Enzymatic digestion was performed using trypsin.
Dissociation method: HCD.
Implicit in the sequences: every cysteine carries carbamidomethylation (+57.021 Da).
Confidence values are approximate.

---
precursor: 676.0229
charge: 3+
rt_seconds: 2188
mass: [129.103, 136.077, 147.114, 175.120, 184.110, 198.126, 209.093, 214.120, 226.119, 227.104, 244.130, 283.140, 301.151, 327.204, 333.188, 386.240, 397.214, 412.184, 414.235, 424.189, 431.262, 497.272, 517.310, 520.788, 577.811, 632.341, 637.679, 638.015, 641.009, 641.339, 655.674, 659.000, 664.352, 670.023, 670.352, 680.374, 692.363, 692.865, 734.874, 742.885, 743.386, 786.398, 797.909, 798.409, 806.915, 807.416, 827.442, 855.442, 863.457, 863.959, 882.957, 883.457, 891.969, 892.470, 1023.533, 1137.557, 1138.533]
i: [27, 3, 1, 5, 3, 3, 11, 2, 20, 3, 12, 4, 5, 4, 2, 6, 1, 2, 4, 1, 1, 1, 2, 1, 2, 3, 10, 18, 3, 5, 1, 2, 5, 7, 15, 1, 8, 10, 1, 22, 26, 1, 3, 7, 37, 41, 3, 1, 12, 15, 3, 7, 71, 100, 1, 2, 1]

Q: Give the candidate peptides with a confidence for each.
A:
- DKGLQTTQNGRFYAISAR (near certain, 99%)

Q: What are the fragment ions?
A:
- y16++ isotope, 892.470
- y16++, 891.969
- y14++ isotope, 807.416
- y14++, 806.915
- y13++ isotope, 743.386
- y13++, 742.885
- b2-H2O, 226.119
- y17+++ isotope, 638.015
- y15++ isotope, 863.959
- prec-NH3+++, 670.352
- b2, 244.130
- y15++, 863.457
- y17+++, 637.679
- y12++ isotope, 692.865
- y12++, 692.363
- prec-H2O+++, 670.023
- y14-NH3++, 798.409
- y16-NH3++, 883.457
- a4, 386.240
- b3, 301.151
- y1, 175.120
- b4, 414.235
- b3-H2O, 283.140
- b2-NH3, 227.104
- y16-H2O++, 882.957
- y14-H2O++, 797.909
- imm Y, 136.077
- y7, 827.442
- y10++, 577.811
- y3, 333.188
- y5, 517.310
- y9++, 520.788
- y9-NH3, 1023.533
- y6, 680.374